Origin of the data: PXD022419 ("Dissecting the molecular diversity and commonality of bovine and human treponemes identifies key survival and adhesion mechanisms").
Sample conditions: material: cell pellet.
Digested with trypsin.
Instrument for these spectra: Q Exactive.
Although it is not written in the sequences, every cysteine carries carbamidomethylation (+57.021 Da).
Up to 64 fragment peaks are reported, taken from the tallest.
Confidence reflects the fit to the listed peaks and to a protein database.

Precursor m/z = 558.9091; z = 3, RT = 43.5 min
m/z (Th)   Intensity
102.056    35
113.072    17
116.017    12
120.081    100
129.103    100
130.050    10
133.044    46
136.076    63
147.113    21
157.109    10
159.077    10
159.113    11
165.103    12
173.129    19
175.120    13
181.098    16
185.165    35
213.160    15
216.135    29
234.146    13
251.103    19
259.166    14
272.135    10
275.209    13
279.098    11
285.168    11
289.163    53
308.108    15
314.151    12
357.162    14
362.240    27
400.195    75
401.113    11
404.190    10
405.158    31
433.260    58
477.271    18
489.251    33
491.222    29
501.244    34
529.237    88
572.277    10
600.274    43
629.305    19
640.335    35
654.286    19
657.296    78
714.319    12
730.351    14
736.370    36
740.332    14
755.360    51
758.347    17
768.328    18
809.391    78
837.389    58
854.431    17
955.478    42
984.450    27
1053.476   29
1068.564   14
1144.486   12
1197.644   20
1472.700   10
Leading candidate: LVEECFENYSDNR - 99%
Calculated mass: 1673.6992 Da
Precursor error: +3.8 ppm
Intensity explained: 25%
Precursor neutral mass: 1673.705 Da
Stretches of unproven order: L1-V2, E3-E7
Peaks accounted for: 175.120 = y1 +R, 289.163 = y2 +N, 404.190 = y3 +D, 491.222 = y4 +S, 654.286 = y5 +Y, 768.328 = y6 +N, 213.160 = b2 +LV, 157.109 = y1-H2O, 272.135 = y2-NH3, 185.165 = a2, 102.056 = Imm-E, 120.081 = Imm-F, 133.044 = Imm-C(cam), 136.076 = Imm-Y
Likely co-fragmented peptide: RQDEAGTPFCITVDYDSKK [z=4] - 147.113 = y1, 275.209 = y2, 285.168 = b2, 362.240 = y3, 400.195 = b3, 477.271 = y4, 529.237 = b4, 600.274 = b5, 640.335 = y5, 657.296 = b6, 755.360 = y6, 758.347 = b7, 854.431 = y7, 955.478 = y8, 1068.564 = y9